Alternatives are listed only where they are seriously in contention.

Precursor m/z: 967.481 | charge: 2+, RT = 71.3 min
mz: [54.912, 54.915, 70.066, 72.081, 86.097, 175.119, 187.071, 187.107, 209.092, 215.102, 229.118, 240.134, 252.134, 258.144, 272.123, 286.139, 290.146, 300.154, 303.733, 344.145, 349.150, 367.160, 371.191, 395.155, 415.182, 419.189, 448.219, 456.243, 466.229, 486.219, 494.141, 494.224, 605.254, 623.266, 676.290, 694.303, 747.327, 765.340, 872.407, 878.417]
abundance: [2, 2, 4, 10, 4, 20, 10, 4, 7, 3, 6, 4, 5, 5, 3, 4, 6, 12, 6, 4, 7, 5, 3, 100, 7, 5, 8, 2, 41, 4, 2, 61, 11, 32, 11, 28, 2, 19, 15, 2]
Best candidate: (-17.03)-QPADVEAALALPVAGEEDR
Confidence: 99%
Modifications: cyclisation to pyroglutamate on the N-terminus | Chemical formula: C83H132N22O31 | Cleavages seen: 13 of 18 | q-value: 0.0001 | Species: Fructobacillus tropaeoli | Measured neutral mass: 1932.947 Da
What each peak is: [(395.155, "b4"), (494.224, "b5"), (466.229, "a5"), (623.266, "b6"), (694.303, "b7"), (175.119, "y1"), (765.340, "b8"), (872.407, "y8"), (300.154, "internal VEA"), (605.254, "y5"), (676.290, "y6"), (187.071, "internal AD"), (72.081, "imm V"), (209.092, "b2"), (415.182, "internal ADVE"), (229.118, "internal VE"), (290.146, "y2"), (367.160, "a4"), (419.189, "y3"), (252.134, "a3"), (86.097, "imm L/I"), (187.107, "internal DV-CO"), (70.066, "imm P"), (344.145, "internal DVE"), (286.139, "internal ADV"), (272.123, "internal EAA"), (215.102, "internal DV"), (371.191, "internal VEAA"), (878.417, "b9"), (747.327, "b8-H2O")]

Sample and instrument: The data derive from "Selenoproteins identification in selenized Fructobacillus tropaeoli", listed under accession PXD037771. Sample organism: Fructobacillus tropaeoli. Digestion: trypsin. The mass spectrometer used was Q Exactive HF, with HCD as the fragmentation method.